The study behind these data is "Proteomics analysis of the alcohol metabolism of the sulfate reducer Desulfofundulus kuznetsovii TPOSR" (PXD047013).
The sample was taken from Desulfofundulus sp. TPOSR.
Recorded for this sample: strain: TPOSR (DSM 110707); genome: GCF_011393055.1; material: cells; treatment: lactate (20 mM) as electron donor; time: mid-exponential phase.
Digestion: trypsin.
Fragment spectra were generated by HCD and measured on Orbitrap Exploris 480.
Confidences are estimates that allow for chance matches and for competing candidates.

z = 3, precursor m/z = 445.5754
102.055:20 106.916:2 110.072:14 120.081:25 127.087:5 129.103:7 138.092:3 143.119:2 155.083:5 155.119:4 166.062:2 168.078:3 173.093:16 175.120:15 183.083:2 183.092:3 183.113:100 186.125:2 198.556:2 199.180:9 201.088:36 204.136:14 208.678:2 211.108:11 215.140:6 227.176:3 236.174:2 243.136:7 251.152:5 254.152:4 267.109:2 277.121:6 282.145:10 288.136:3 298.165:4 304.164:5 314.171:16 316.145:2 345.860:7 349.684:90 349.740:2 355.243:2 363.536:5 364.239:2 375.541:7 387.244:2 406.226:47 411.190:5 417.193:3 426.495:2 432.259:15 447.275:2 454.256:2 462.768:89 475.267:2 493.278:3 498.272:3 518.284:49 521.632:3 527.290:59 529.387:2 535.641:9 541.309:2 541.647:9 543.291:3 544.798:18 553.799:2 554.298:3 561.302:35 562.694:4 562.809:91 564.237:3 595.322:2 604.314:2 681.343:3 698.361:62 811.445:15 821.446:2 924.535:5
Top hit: (-18.01)-EVAELLHEKER - likely
Explained peaks: 102.055 is imm. E, 110.072 is imm. H, 173.093 is int AE-CO, 175.120 is y1, 183.113 is a2, 199.180 is int LL-CO, 201.088 is int AE, 211.108 is b2, 215.140 is int EL-CO, 227.176 is int LL, 243.136 is int EL, 251.152 is int LH, 254.152 is a3, 267.109 is int HE, 282.145 is b3, 304.164 is y2, 314.171 is int AEL, 349.684 is y5++, 375.541 is y9+++, 406.226 is y6++, 411.190 is b4, 432.259 is y3, 454.256 is y7-NH3++, 462.768 is y7++, 493.278 is int ELLH, 518.284 is y8-H2O++, 527.290 is y8++, 543.291 is y4-H2O, 553.799 is y9-H2O++, 554.298 is y9-NH3++, 561.302 is y4, 562.809 is y9++, 698.361 is y5, 811.445 is y6, 924.535 is y7